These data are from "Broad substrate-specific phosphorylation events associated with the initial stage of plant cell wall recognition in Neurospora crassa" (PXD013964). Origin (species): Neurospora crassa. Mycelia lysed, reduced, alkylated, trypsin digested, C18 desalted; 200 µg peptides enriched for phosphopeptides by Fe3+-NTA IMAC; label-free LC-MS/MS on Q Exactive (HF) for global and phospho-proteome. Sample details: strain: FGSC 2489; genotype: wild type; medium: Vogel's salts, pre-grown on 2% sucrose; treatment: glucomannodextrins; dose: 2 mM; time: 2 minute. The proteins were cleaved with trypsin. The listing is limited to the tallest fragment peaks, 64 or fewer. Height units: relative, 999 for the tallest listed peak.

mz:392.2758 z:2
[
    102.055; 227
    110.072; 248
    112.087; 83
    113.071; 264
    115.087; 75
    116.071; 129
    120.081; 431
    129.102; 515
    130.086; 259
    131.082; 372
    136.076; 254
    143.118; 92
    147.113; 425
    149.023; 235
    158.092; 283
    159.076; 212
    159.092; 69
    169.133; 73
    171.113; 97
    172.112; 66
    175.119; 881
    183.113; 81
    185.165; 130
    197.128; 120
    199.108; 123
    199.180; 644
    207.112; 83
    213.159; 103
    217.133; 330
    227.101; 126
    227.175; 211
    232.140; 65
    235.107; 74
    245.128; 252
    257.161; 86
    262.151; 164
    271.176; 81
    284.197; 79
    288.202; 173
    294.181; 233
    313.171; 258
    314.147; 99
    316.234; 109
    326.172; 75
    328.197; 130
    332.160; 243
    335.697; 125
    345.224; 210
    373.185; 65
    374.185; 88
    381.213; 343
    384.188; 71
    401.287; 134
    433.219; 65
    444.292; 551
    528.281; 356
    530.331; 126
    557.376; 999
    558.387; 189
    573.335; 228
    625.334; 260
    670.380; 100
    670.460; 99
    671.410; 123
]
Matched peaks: 557.376 (y5), 175.119 (y1), 199.180 (a2), 444.292 (y4), 158.092 (y1-NH3), 227.175 (b2), 345.224 (y3), 328.197 (y3-NH3), 670.460 (y6), 257.161 (y2-NH3), 112.087 (imm R-NH3), 284.197 (internal IVA)
Shortlist: {"IIIVAVR": "99%"}
Mods: none
Theoretical neutral mass: 782.5378 Da
Mass error: -1.0 ppm
Share of listed intensity explained: 32%
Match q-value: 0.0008
Protein: Exocyst complex component Sec3 (NCU09869, V5IM27)
Residues: 67-73
Species: Neurospora crassa
Order not fixed by the main ion series: A5-V6